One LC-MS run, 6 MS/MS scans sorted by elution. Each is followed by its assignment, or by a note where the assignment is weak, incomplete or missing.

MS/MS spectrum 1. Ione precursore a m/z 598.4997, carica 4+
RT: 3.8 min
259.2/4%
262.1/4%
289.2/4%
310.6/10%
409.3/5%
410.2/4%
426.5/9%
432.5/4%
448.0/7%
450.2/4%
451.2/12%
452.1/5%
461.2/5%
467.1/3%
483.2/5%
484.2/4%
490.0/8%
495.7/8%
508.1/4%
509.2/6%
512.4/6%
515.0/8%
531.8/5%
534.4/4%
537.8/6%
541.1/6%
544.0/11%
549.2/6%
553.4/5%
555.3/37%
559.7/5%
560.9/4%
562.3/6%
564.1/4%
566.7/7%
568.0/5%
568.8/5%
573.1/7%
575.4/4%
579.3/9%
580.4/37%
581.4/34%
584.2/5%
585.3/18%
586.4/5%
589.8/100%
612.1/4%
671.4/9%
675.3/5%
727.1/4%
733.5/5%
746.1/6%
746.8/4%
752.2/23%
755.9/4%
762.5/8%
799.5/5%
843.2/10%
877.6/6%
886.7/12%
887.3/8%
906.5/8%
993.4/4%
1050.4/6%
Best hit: HGSGSGHSSSHGQ[Deamidated]HGSGSSYSYSR
Chance of being right: 95%
Competing matches: nothing close
Peaks accounted for:
259.2/4% "?"
262.1/4% "y2"
289.2/4% "?"
310.6/10% "b7^2"
409.3/5% "?"
410.2/4% "?"
426.5/9% "b5"
432.5/4% "?"
448.0/7% "?"
450.2/4% "?"
451.2/12% "?"
452.1/5% "?"
461.2/5% "?"
467.1/3% "?"
483.2/5% "b6"
484.2/4% "?"
490.0/8% "?"
495.7/8% "?"
508.1/4% "?"
509.2/6% "?"
512.4/6% "y4"
515.0/8% "?"
531.8/5% "?"
534.4/4% "?"
537.8/6% "?"
541.1/6% "?"
544.0/11% "b18^3"
549.2/6% "?"
553.4/5% "?"
555.3/37% "?"
559.7/5% "?"
560.9/4% "?"
562.3/6% "?"
564.1/4% "?"
566.7/7% "?"
568.0/5% "?"
568.8/5% "?"
573.1/7% "?"
575.4/4% "?"
579.3/9% "?"
580.4/37% "?"
581.4/34% "?"
584.2/5% "?"
585.3/18% "?"
586.4/5% "?"
589.8/100% "?"
612.1/4% "?"
671.4/9% "b14^2"
675.3/5% "y5"
727.1/4% "?"
733.5/5% "?"
746.1/6% "?"
746.8/4% "?"
752.2/23% "y23^3"
755.9/4% "y14^2"
762.5/8% "y6"
799.5/5% "y15^2"
843.2/10% "y16^2"
877.6/6% "?"
886.7/12% "y17^2"
887.3/8% "?"
906.5/8% "y8"
993.4/4% "y9"
1050.4/6% "y10"

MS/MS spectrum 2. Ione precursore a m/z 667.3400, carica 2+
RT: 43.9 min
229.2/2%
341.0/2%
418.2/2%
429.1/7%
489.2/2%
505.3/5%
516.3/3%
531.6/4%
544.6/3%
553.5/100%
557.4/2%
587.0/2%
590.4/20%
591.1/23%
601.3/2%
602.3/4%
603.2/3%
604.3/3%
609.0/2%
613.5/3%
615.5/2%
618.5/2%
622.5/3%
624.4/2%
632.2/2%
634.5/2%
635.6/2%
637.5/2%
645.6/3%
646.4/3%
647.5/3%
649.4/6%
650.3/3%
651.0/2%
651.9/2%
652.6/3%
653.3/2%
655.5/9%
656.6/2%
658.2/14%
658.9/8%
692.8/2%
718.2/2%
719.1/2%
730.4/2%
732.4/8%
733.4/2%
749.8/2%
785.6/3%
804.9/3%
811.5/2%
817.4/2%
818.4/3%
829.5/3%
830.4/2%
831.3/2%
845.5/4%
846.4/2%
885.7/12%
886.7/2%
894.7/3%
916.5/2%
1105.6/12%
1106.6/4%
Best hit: VEPYIQVSENR
Chance of being right: 99%
Competing matches: nothing close
Peaks accounted for:
229.2/2% "b2"
341.0/2% "?"
418.2/2% "y3"
429.1/7% "?"
489.2/2% "b4"
505.3/5% "y4"
516.3/3% "?"
531.6/4% "?"
544.6/3% "?"
553.5/100% "y9^2"
557.4/2% "?"
587.0/2% "?"
590.4/20% "?"
591.1/23% "?"
601.3/2% "?"
602.3/4% "b5"
603.2/3% "?"
604.3/3% "?"
609.0/2% "?"
613.5/3% "?"
615.5/2% "?"
618.5/2% "?"
622.5/3% "?"
624.4/2% "?"
632.2/2% "?"
634.5/2% "?"
635.6/2% "?"
637.5/2% "?"
645.6/3% "?"
646.4/3% "?"
647.5/3% "?"
649.4/6% "?"
650.3/3% "?"
651.0/2% "?"
651.9/2% "?"
652.6/3% "?"
653.3/2% "?"
655.5/9% "?"
656.6/2% "?"
658.2/14% "precursor-H2O^2"
658.9/8% "?"
692.8/2% "?"
718.2/2% "?"
719.1/2% "?"
730.4/2% "b6"
732.4/8% "y6"
733.4/2% "y6 isotope"
749.8/2% "?"
785.6/3% "?"
804.9/3% "?"
811.5/2% "b7-H2O"
817.4/2% "?"
818.4/3% "?"
829.5/3% "b7"
830.4/2% "b7 isotope"
831.3/2% "?"
845.5/4% "y7"
846.4/2% "y7 isotope"
885.7/12% "?"
886.7/2% "?"
894.7/3% "?"
916.5/2% "b8"
1105.6/12% "y9"
1106.6/4% "y9 isotope"

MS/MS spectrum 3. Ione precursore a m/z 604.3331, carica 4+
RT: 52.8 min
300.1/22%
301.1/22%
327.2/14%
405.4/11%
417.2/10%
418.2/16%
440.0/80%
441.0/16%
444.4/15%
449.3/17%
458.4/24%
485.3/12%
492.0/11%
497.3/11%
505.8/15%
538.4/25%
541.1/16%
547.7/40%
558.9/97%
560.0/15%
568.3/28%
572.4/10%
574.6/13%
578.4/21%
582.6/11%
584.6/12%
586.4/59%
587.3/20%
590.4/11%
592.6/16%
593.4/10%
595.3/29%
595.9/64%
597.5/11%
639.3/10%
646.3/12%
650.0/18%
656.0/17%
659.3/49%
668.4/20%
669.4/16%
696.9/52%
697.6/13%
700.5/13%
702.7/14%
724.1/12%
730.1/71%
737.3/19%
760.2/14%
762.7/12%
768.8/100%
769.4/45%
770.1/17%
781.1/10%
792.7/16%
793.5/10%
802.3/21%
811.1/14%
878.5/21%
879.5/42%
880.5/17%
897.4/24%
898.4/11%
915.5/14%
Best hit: NLVLHSARPGAPPPQ[Deamidated]PLDLQHR
Chance of being right: 50%
Competing matches: NLVLHSARPGAPPPQPLDLQ[Deamidated]HR (30%); N[Deamidated]LVLHSARPGAPPPQPLDLQHR (10%)
Peaks accounted for, assuming the first:
300.1/22% "?"
301.1/22% "?"
327.2/14% "b3"
405.4/11% "?"
417.2/10% "?"
418.2/16% "?"
440.0/80% "y3"
441.0/16% "y3 isotope"
444.4/15% "?"
449.3/17% "?"
458.4/24% "?"
485.3/12% "?"
492.0/11% "?"
497.3/11% "?"
505.8/15% "?"
538.4/25% "?"
541.1/16% "?"
547.7/40% "?"
558.9/97% "b11^2"
560.0/15% "?"
568.3/28% "?"
572.4/10% "?"
574.6/13% "?"
578.4/21% "?"
582.6/11% "?"
584.6/12% "?"
586.4/59% "?"
587.3/20% "?"
590.4/11% "?"
592.6/16% "?"
593.4/10% "?"
595.3/29% "?"
595.9/64% "?"
597.5/11% "?"
639.3/10% "?"
646.3/12% "b6-H2O"
650.0/18% "y11^2"
656.0/17% "b13^2"
659.3/49% "y18^3 or b19^3"
668.4/20% "y5"
669.4/16% "?"
696.9/52% "y19^3"
697.6/13% "?"
700.5/13% "?"
702.7/14% "?"
724.1/12% "?"
730.1/71% "y20^3"
737.3/19% "?"
760.2/14% "?"
762.7/12% "y14^2"
768.8/100% "b15^2"
769.4/45% "?"
770.1/17% "?"
781.1/10% "?"
792.7/16% "?"
793.5/10% "?"
802.3/21% "?"
811.1/14% "?"
878.5/21% "y7"
879.5/42% "?"
880.5/17% "?"
897.4/24% "?"
898.4/11% "?"
915.5/14% "?"

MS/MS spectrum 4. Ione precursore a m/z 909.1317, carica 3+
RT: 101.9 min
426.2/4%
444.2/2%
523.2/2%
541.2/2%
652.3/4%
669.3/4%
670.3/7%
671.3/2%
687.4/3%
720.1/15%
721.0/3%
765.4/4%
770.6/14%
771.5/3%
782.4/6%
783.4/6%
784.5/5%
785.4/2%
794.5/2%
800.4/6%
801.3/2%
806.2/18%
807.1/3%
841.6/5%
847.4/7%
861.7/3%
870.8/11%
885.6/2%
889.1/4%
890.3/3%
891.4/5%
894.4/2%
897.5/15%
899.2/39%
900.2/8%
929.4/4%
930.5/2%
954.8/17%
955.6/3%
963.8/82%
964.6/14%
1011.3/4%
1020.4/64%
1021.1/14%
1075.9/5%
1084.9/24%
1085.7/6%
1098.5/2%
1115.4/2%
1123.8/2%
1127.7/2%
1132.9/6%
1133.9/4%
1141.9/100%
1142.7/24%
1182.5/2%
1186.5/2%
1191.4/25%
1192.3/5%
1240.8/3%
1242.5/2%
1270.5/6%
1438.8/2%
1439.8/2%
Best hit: ADGTVNQ[Deamidated]IEGEATPVN[Deamidated]LTEPAKLEVK
Chance of being right: 55%
Competing matches: ADGTVN[Deamidated]QIEGEATPVN[Deamidated]LTEPAKLEVK (40%)
Peaks accounted for, assuming the first:
426.2/4% "b5-H2O"
444.2/2% "b5"
523.2/2% "?"
541.2/2% "b6-NH3"
652.3/4% "?"
669.3/4% "?"
670.3/7% "?"
671.3/2% "?"
687.4/3% "?"
720.1/15% "y13^2"
721.0/3% "?"
765.4/4% "?"
770.6/14% "y14^2"
771.5/3% "?"
782.4/6% "b8-H2O"
783.4/6% "?"
784.5/5% "?"
785.4/2% "?"
794.5/2% "?"
800.4/6% "b8"
801.3/2% "b8 isotope"
806.2/18% "y15^2"
807.1/3% "?"
841.6/5% "?"
847.4/7% "?"
861.7/3% "?"
870.8/11% "y16^2"
885.6/2% "?"
889.1/4% "?"
890.3/3% "?"
891.4/5% "?"
894.4/2% "?"
897.5/15% "?"
899.2/39% "y17^2"
900.2/8% "?"
929.4/4% "b9"
930.5/2% "b9 isotope"
954.8/17% "y18-H2O^2"
955.6/3% "?"
963.8/82% "y18^2"
964.6/14% "?"
1011.3/4% "?"
1020.4/64% "y19^2 or b20^2"
1021.1/14% "?"
1075.9/5% "?"
1084.9/24% "y20^2"
1085.7/6% "?"
1098.5/2% "?"
1115.4/2% "b11"
1123.8/2% "?"
1127.7/2% "y10"
1132.9/6% "?"
1133.9/4% "?"
1141.9/100% "y21^2"
1142.7/24% "?"
1182.5/2% "?"
1186.5/2% "b12"
1191.4/25% "y22^2"
1192.3/5% "?"
1240.8/3% "b24^2"
1242.5/2% "?"
1270.5/6% "?"
1438.8/2% "y13"
1439.8/2% "y13 isotope"

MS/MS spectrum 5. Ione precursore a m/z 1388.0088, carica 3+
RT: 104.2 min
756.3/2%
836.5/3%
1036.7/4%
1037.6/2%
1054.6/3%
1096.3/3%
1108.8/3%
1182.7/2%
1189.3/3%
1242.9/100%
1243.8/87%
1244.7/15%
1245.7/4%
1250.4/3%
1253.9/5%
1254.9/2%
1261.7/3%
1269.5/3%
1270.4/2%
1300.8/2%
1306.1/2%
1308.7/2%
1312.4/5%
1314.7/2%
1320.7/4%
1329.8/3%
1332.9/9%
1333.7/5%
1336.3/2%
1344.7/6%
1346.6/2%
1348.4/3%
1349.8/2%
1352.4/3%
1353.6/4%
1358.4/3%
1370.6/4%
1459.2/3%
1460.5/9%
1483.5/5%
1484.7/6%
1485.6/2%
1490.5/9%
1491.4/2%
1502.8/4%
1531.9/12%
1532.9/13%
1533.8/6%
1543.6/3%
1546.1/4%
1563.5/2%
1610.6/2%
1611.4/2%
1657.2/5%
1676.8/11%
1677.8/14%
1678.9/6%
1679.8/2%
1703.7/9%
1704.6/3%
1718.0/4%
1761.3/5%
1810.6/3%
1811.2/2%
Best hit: VQWKVDNALQSGNSQESVTEQDSKDSTYSLSSTLTLSK with an M+1 precursor
Chance of being right: 40%
Competing matches: VQWKVDNALQSGN[Deamidated]SQESVTEQDSKDSTYSLSSTLTLSK (20%); VQWKVDNALQSGNSQ[Deamidated]ESVTEQDSKDSTYSLSSTLTLSK (10%); VQWKVDNALQSGNSQESVTEQ[Deamidated]DSKDSTYSLSSTLTLSK (5%)
Peaks accounted for, assuming the first:
756.3/2% "b6"
836.5/3% "y8"
1036.7/4% "?"
1037.6/2% "?"
1054.6/3% "b9"
1096.3/3% "y20^2"
1108.8/3% "?"
1182.7/2% "?"
1189.3/3% "y22^2"
1242.9/100% "?"
1243.8/87% "?"
1244.7/15% "?"
1245.7/4% "?"
1250.4/3% "?"
1253.9/5% "?"
1254.9/2% "?"
1261.7/3% "?"
1269.5/3% "b11"
1270.4/2% "b11 isotope"
1300.8/2% "y12"
1306.1/2% "?"
1308.7/2% "?"
1312.4/5% "?"
1314.7/2% "?"
1320.7/4% "?"
1329.8/3% "?"
1332.9/9% "?"
1333.7/5% "?"
1336.3/2% "?"
1344.7/6% "?"
1346.6/2% "?"
1348.4/3% "?"
1349.8/2% "?"
1352.4/3% "?"
1353.6/4% "?"
1358.4/3% "?"
1370.6/4% "?"
1459.2/3% "?"
1460.5/9% "?"
1483.5/5% "?"
1484.7/6% "?"
1485.6/2% "?"
1490.5/9% "y28^2"
1491.4/2% "?"
1502.8/4% "y14"
1531.9/12% "?"
1532.9/13% "?"
1533.8/6% "?"
1543.6/3% "?"
1546.1/4% "?"
1563.5/2% "b28^2"
1610.6/2% "?"
1611.4/2% "?"
1657.2/5% "?"
1676.8/11% "?"
1677.8/14% "?"
1678.9/6% "?"
1679.8/2% "?"
1703.7/9% "y32^2"
1704.6/3% "?"
1718.0/4% "y16"
1761.3/5% "?"
1810.6/3% "y34^2"
1811.2/2% "?"

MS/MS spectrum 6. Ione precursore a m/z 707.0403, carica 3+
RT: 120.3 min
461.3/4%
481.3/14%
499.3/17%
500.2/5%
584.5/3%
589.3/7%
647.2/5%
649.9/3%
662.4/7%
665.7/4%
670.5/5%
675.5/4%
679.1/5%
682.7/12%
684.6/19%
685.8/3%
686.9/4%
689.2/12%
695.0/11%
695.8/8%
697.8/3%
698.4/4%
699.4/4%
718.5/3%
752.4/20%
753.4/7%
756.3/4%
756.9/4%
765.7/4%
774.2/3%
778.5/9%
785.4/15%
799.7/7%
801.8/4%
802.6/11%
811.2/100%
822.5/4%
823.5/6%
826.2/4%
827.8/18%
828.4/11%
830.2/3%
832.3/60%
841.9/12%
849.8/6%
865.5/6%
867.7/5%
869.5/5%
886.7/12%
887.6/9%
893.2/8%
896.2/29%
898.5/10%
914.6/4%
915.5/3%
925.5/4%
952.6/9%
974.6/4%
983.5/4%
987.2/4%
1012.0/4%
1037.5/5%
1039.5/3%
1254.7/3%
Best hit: GSAIGLPQN[Deamidated]ISSQIYQLNSK
Chance of being right: 65%
Competing matches: GSAIGLPQ[Deamidated]NISSQIYQLNSK (30%)
Peaks accounted for, assuming the first:
461.3/4% "y4"
481.3/14% "b6-H2O"
499.3/17% "b6"
500.2/5% "b6 isotope"
584.5/3% "y10^2"
589.3/7% "y5"
647.2/5% "?"
649.9/3% "?"
662.4/7% "?"
665.7/4% "?"
670.5/5% "?"
675.5/4% "?"
679.1/5% "?"
682.7/12% "?"
684.6/19% "b14^2"
685.8/3% "?"
686.9/4% "?"
689.2/12% "?"
695.0/11% "?"
695.8/8% "?"
697.8/3% "?"
698.4/4% "y12^2"
699.4/4% "?"
718.5/3% "?"
752.4/20% "y6"
753.4/7% "y6 isotope"
756.3/4% "?"
756.9/4% "?"
765.7/4% "?"
774.2/3% "?"
778.5/9% "?"
785.4/15% "?"
799.7/7% "?"
801.8/4% "?"
802.6/11% "?"
811.2/100% "y14^2"
822.5/4% "?"
823.5/6% "?"
826.2/4% "?"
827.8/18% "?"
828.4/11% "?"
830.2/3% "?"
832.3/60% "?"
841.9/12% "?"
849.8/6% "?"
865.5/6% "y7"
867.7/5% "y15^2"
869.5/5% "?"
886.7/12% "b17^2"
887.6/9% "?"
893.2/8% "?"
896.2/29% "y16^2"
898.5/10% "?"
914.6/4% "?"
915.5/3% "?"
925.5/4% "?"
952.6/9% "b10 or y17^2"
974.6/4% "?"
983.5/4% "?"
987.2/4% "?"
1012.0/4% "?"
1037.5/5% "?"
1039.5/3% "b11"
1254.7/3% "b13"

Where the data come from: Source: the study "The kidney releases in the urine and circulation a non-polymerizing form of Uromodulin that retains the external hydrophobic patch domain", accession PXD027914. The biological source of the sample is Homo sapiens. The sample: method: Orbitrap Fusion Lumos, trypsin digest, CID. Protease: trypsin. Fragmentation was carried out by CID. MS2 resolution: low (0.5 m/z tolerance).